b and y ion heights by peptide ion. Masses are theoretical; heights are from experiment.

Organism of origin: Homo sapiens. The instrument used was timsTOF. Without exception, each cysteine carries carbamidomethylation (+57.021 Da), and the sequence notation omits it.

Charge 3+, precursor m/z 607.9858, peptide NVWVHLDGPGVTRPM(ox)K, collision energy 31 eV
324.679/62(y5²⁺) 391.201/19(y3)
400.198/13(b3) 432.722/32(b7²⁺)
451.250/38(y8²⁺) 479.761/45(y9²⁺)
499.266/28(b4) 537.274/39(y10²⁺)
538.270/54(b10²⁺) 547.302/32(y4)
593.816/38(y11²⁺) 636.325/53(b5)
648.350/42(y5) 662.346/100(y12²⁺)
711.880/76(y13²⁺) 747.418/25(y6)
749.409/37(b6) 764.905/37(b14²⁺)
804.440/27(y7) 804.919/57(y14²⁺)
838.422/32(b15²⁺) 854.454/36(y15²⁺)
864.436/21(b7) 901.492/15(y8)
921.458/22(b8) 958.514/68(y9)
1073.541/22(y10) 1075.532/40(b10)
1174.600/22(b11) 1186.625/34(y11)

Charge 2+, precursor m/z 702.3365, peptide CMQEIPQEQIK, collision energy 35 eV
292.078/21(b2) 388.255/25(y3)
420.137/14(b3) 517.298/20(y4)
549.180/36(b4) 645.357/26(y5)
662.264/17(b5) 742.409/100(y6)
855.493/16(y7) 984.536/14(y8)
1112.595/8(y9)

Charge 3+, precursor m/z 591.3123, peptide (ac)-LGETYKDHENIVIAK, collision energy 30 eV
218.150/87(y2) 519.783/84(y9²⁺)
583.830/100(y10²⁺) 606.277/82(b5)
657.429/55(y6) 665.362/68(y11²⁺)
671.817/82(b11²⁺) 715.886/74(y12²⁺)
721.352/69(b12²⁺) 780.407/54(y13²⁺)
786.472/71(y7) 808.918/79(y14²⁺)
923.531/40(y8) 986.458/28(b8)

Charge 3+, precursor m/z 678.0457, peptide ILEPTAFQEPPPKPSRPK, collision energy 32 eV
227.175/57(b2) 356.218/38(b3)
400.267/39(y3) 453.780/60(y8²⁺)
502.306/57(y9²⁺) 566.827/47(y10²⁺)
584.352/22(y5) 625.356/24(b6)
630.857/70(y11²⁺) 704.391/78(y12²⁺)
712.446/17(y6) 739.909/35(y13²⁺)
773.419/24(b14²⁺) 790.433/47(y14²⁺)
809.499/17(y7) 838.960/100(y15²⁺)
894.986/29(b16²⁺) 903.481/82(y16²⁺)
906.552/40(y8) 960.023/45(y17²⁺)
1003.605/16(y9) 1132.647/17(y10)
1260.706/21(y11)

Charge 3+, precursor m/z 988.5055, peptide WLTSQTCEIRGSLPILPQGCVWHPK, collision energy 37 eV
506.245/100(y8²⁺) 616.309/43(b5)
883.424/61(y7) 1041.046/89(b18²⁺)
1238.633/21(y21²⁺) 1389.215/38(y24²⁺)

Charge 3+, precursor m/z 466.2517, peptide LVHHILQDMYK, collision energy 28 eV
300.684/59(b5²⁺) 310.176/56(y2)
350.219/61(b3) 399.197/26(y6²⁺)
441.217/30(y3) 478.769/73(b8²⁺)
487.278/93(b4) 524.268/45(y8²⁺)
544.289/18(b9²⁺) 556.244/33(y4)
592.798/81(y9²⁺) 600.362/23(b5)
625.821/22(b10²⁺) 642.332/23(y10²⁺)
684.302/20(y5) 713.446/42(b6)
797.386/43(y6) 841.504/38(b7)
910.470/100(y7) 956.531/22(b8)
1047.529/35(y8) 1087.572/27(b9)

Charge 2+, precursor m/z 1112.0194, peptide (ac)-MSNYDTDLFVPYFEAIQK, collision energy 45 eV
275.171/41(y2) 375.133/62(b3)
459.293/91(y4) 538.197/76(b4)
588.335/33(y5) 653.224/39(b5)
735.404/78(y6) 754.271/48(b6)
869.298/100(b7) 898.467/47(y7)
982.382/66(b8) 995.520/41(y8)
1094.588/47(y9) 1129.451/58(b9)
1228.519/64(b10) 1241.656/35(y10)
1469.767/33(y12)